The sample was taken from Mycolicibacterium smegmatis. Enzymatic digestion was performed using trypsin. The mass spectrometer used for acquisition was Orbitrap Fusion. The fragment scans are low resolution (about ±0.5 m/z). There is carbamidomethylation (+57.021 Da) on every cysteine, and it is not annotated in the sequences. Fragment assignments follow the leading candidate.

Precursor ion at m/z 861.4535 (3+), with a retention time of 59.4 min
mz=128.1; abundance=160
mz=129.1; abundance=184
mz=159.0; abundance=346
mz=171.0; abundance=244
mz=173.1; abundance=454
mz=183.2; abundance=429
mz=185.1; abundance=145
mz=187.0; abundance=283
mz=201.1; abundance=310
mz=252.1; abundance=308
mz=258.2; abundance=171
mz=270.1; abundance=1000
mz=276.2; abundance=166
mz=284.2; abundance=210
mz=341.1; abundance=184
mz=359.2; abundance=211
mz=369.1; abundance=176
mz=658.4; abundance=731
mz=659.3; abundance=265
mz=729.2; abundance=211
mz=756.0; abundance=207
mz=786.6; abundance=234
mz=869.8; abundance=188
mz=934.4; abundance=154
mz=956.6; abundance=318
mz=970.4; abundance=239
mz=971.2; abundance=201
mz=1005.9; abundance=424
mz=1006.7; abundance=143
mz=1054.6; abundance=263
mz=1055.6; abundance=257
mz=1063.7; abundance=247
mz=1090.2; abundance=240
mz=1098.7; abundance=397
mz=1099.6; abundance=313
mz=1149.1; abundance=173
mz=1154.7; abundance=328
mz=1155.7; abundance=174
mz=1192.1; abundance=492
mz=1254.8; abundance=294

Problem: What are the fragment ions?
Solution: y2 +EK = 276.2, y6 = 658.4, y7 +K = 786.6, y9 +AV = 956.6, y11 +VV = 1154.7, y16(2+) = 869.8, y17(2+) +E = 934.4, y18(2+) +A = 970.4, y19(2+) +A = 1005.9, y21(2+) +AD = 1098.7, b2 +VT = 201.1, y1-18 = 129.1, y2-18 = 258.2, b2-18 = 183.2, b3-18 = 270.1, a2 = 173.1, a4 = 359.2, y6 iso1 = 659.3, y11 iso1 = 1155.7

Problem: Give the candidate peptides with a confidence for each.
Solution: VTSVADAAENAHYVVVAVKPADVEK, confident